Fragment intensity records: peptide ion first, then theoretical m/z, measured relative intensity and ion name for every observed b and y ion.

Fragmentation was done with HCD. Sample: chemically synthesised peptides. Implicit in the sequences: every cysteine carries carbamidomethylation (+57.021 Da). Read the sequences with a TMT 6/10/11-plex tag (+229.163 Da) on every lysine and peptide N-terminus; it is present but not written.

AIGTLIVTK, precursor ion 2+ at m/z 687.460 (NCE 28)
301.207 95 b1
376.276 53 y1
414.291 100 b2
471.313 24 b3
477.323 69 y2
537.360 3 y8 2+
572.361 34 b4
576.392 76 y3
685.445 55 b5
689.476 55 y4
798.529 47 b6
802.560 21 y5
897.597 31 b7
903.608 9 y6
960.629 47 y7
998.645 12 b8
1073.713 27 y8

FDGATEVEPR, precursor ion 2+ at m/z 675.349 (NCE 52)
175.119 100 y1
272.172 93 y2
377.239 14 b1
401.214 1 y3
492.266 42 b2
500.283 4 y4
549.287 35 b3
620.324 28 b4
721.372 13 b5
850.414 8 b6
858.432 2 y8

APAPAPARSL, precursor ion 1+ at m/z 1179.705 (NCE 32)
301.207 48 b1
398.260 15 b2
469.297 82 b3
543.325 35 y5
637.387 100 b5
711.415 35 y7
805.477 13 b7
879.505 44 y9
961.578 40 b8
1048.610 15 b9

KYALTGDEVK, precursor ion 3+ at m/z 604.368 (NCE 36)
294.218 1 b1 2+
375.749 1 b2 2+
376.276 5 y1
411.268 5 b3 2+
467.810 4 b4 2+
475.344 2 y2
518.334 3 b5 2+
546.845 1 b6 2+
604.358 100 b7 2+
668.879 3 b8 2+
718.414 1 b9 2+
719.414 1 y4
776.435 2 y5
821.529 1 b3
877.483 2 y6
934.613 1 b4
990.567 1 y7
1061.604 1 y8
1207.709 1 b7